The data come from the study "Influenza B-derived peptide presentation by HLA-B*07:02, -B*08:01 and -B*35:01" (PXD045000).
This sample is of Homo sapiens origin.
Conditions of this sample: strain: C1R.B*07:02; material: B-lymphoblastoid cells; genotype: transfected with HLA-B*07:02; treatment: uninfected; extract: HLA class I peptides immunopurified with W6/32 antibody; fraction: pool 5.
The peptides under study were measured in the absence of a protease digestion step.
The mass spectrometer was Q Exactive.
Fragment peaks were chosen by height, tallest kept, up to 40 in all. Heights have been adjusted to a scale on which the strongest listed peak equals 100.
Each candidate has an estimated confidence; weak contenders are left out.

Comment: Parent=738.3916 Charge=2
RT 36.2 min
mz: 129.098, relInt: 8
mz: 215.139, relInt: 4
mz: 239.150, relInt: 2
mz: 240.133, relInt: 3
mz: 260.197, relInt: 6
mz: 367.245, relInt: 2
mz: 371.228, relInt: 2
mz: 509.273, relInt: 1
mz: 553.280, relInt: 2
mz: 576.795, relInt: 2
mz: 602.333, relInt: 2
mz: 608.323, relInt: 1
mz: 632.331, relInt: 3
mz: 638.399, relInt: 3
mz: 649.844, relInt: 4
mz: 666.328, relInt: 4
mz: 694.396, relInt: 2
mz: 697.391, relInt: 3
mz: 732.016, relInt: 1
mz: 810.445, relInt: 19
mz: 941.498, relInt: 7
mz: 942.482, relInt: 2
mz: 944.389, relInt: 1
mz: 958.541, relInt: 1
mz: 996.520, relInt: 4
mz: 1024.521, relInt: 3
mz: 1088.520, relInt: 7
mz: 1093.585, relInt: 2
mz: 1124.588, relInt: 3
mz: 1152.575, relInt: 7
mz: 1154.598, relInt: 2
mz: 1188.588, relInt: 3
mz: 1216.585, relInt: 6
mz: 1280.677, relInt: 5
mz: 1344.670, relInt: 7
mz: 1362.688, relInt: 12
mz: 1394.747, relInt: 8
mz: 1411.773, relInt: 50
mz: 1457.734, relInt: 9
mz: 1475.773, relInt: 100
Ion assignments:
y2	260.197
y5	666.328
y12	1362.688
b3	367.245
b6	638.399
b8	810.445
b10	1088.520
b11	1216.585
b12	1344.670
y3-NH3	371.228
y5-CH4SO	602.333
b10-CH4SO	1024.521
b11-CH4SO	1152.575
b12-CH4SO	1280.677
a11	1188.588
precursor	1475.773
Leading candidate: IPRGTIGDMM[Oxidation]QKL
Confidence: good
Next best: IPRGTIGDM[Oxidation]MQKL (speculative)
Modified residues: oxidation on M10; Theoretical neutral mass: 1474.7636 Da; Share of listed intensity explained: 59%; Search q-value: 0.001; Taxon: Homo sapiens